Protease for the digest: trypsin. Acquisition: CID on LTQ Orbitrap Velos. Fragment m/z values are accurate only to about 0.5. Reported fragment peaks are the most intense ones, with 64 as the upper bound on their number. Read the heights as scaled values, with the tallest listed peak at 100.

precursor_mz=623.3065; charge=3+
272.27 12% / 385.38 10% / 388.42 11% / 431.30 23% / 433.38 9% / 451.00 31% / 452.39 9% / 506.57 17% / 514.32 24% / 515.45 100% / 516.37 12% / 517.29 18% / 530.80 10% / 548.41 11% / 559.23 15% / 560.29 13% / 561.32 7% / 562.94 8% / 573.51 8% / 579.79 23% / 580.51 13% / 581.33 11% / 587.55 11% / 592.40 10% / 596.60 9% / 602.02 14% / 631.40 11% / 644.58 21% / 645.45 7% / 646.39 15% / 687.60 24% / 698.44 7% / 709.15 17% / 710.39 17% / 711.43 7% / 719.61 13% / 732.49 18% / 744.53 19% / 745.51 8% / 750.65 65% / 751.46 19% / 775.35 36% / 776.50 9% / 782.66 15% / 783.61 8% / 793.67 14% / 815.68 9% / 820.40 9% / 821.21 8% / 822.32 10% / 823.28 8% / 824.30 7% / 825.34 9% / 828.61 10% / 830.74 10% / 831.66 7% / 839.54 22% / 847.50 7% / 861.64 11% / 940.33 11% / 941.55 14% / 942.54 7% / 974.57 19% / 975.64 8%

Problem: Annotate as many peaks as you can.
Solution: 431.30 -> y3+ +QQR; 631.40 -> y5+ +AE; 744.53 -> y6+ +L; 451.00 -> y7++ +R; 515.45 -> y8++ +E; 579.79 -> y9++ +E; 644.58 -> y10++ +E; 709.15 -> y11++ +E; 452.39 -> b1+ +(+304.21)-M(+15.99); 839.54 -> b4+ +EEE; 562.94 -> b6++ +ER; 719.61 -> b9++ +LAE; 847.50 -> b11++ +QQ; 745.51 -> y6+ M+1

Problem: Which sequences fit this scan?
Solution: (+304.21)-M(+15.99)EEEERLAEQQR
Conf.: 99%